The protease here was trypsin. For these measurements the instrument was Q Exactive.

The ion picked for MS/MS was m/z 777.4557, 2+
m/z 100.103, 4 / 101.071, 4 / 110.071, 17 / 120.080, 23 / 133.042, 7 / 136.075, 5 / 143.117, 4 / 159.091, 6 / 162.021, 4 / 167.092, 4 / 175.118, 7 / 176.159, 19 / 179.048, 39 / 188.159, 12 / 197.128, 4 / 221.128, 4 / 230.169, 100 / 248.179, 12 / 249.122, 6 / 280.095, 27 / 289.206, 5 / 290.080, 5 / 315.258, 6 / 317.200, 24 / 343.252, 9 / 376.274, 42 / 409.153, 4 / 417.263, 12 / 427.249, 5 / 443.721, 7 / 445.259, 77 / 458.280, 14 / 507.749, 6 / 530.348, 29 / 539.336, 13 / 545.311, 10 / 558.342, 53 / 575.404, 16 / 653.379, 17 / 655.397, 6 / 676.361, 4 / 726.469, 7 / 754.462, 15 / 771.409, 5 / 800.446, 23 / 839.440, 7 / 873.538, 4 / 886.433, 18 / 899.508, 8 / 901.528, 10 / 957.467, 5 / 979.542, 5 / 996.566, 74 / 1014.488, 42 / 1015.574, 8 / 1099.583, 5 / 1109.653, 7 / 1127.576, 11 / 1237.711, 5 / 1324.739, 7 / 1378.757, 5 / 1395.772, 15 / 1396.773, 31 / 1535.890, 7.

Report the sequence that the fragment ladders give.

Charge 2+ and m/z 777.4557 put the neutral mass of the precursor at 1552.897 Da.

y series | from C-terminus | start H2O + H+ (19.018):
y1 376.274: +357.256 = K(+229.16)
y2 539.336: +163.062 = Y
y3 653.379: +114.043 = N
y4 800.446: +147.067 = F
y5 899.508: +99.062 = V
y6 996.566: +97.058 = P
y7 1109.653: +113.087 = L/I
y8 1237.711: +128.058 = Q
MH+ minus the last y ion: 316.19 = S with the terminal +229.16

b ions read from the N-terminal end; the starting point is a proton (1.007):
b1 317.200: +316.193 = S with the terminal +229.16
b2 445.259: +128.059 = Q
b3 558.342: +113.083 = L/I
b4 655.397: +97.055 = P
b5 754.462: +99.065 = V
b6 901.528: +147.066 = F
b7 1015.574: +114.046 = N
Remaining mass between the last b ion and MH+ - H2O: 520.32 = perhaps K(+229.16) + Y (order unknown)

The matching peptide is [+229.1629]-SQLPVFNYK[+229.1629]; 1552.902 Da is its calculated mass. These steps cannot tell L from I.

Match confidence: confident, 99%
Ion assignments: imm Q (101.071), imm F (120.080), imm Y (136.075), internal-PV (197.128), cleaved tag (230.169), a1 (289.206), b1 (317.200), y1 (376.274), a2 (417.263), b2-H2O (427.249), b2 (445.259), a3 (530.348), y2 (539.336), b3 (558.342), y3 (653.379), b4 (655.397), a5 (726.469), b5 (754.462), y4 (800.446), a6 (873.538), y5 (899.508), b6 (901.528), y6-NH3 (979.542), y6 (996.566), b7 (1015.574), y7 (1109.653), y8 (1237.711)